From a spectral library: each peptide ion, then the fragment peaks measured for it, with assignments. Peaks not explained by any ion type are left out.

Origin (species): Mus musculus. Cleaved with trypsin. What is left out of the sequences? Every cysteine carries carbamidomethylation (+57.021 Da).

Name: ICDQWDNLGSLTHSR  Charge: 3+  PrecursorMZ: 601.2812
757.393 -> I=100 y7
173.128 -> I=42 int. SL-CO
500.258 -> I=32 y4
274.122 -> I=23 b2
700.374 -> I=22 y6
399.209 -> I=20 y3
1099.549 -> I=20 y10
984.523 -> I=19 y9
404.121 -> I=17 int. CDQ
244.092 -> I=16 int. DQ
159.091 -> I=16 Imm-W
613.341 -> I=15 y5
870.480 -> I=14 y8
276.065 -> I=14 int. CD
262.151 -> I=12 y2
201.123 -> I=11 int. SL
175.119 -> I=11 y1
101.071 -> I=10 Imm-Q
133.043 -> I=10 Imm-C(cam)
246.127 -> I=9 a2
1285.624 -> I=8 y11
517.208 -> I=7 b4
643.315 -> I=7 y11++
302.112 -> I=7 int. WD
389.149 -> I=7 b3
740.370 -> I=7 y7-NH3
634.804 -> I=7 y11-NH3++
110.072 -> I=7 Imm-H
230.077 -> I=6 int. DN
Assignment confidence: very high

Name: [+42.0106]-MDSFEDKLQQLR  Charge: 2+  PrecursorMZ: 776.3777
120.081 -> I=100 Imm-F
175.119 -> I=93 y1
1029.566 -> I=77 y8
900.531 -> I=73 y7
657.404 -> I=73 y5
289.085 -> I=62 b2
358.107 -> I=55 b3-H2O
544.322 -> I=55 y4
785.500 -> I=55 y6
632.338 -> I=54 y10++
174.058 -> I=52 b1
376.117 -> I=43 b3
689.852 -> I=36 y11++
1176.636 -> I=31 y9
505.173 -> I=28 b4-H2O
416.261 -> I=28 y3
767.378 -> I=26 precursor-H2O++
146.064 -> I=25 a1
288.203 -> I=23 y2
588.824 -> I=23 y9++
1378.702 -> I=22 y11
Assignment confidence: very high

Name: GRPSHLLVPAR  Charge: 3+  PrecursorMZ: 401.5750
175.119 -> I=100 y1
535.273 -> I=85 b5
343.208 -> I=66 y3
555.360 -> I=60 y5
268.140 -> I=53 b5++
324.682 -> I=48 b6++
442.277 -> I=42 y4
326.180 -> I=25 y3-NH3
381.222 -> I=22 b7++
110.071 -> I=20 Imm-H
Assignment confidence: very high

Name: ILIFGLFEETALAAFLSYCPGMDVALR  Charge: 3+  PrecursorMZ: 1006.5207
858.450 -> I=100 y8
1268.574 -> I=61 y11
120.081 -> I=50 Imm-F
1018.475 -> I=49 y9
227.175 -> I=34 b2
1181.541 -> I=33 y10
1234.665 -> I=22 b11
458.308 -> I=19 y4
136.076 -> I=18 Imm-Y
199.180 -> I=18 a2
1381.653 -> I=17 y12
1216.646 -> I=15 b11-H2O
340.260 -> I=15 b3
544.349 -> I=11 b5
573.327 -> I=11 y5
175.118 -> I=10 y1
761.396 -> I=10 y7
657.435 -> I=8 b6
359.242 -> I=8 y3
1528.724 -> I=8 y13
318.182 -> I=8 int. IFG
429.729 -> I=7 y8++
1062.578 -> I=7 b9
133.044 -> I=7 Imm-C(cam)
201.122 -> I=6 int. LS
500.732 -> I=6 y9-H2O++
431.267 -> I=6 int. LIFG
104.053 -> I=6 Imm-M
Assignment confidence: very high

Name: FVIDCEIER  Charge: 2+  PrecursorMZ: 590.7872
934.430 -> I=100 y7
120.081 -> I=99 Imm-F
219.149 -> I=92 a2
821.344 -> I=57 y6
706.318 -> I=42 y5
247.144 -> I=34 b2
175.119 -> I=24 y1
1033.498 -> I=10 y8
201.123 -> I=8 int. ID-CO
546.289 -> I=7 y4
417.247 -> I=7 y3
229.117 -> I=5 int. ID
304.162 -> I=4 y2
102.055 -> I=3 Imm-E
518.193 -> I=3 int. IDCE
405.107 -> I=3 int. DCE
353.664 -> I=3 y5++
158.092 -> I=3 y1-NH3
Assignment confidence: very high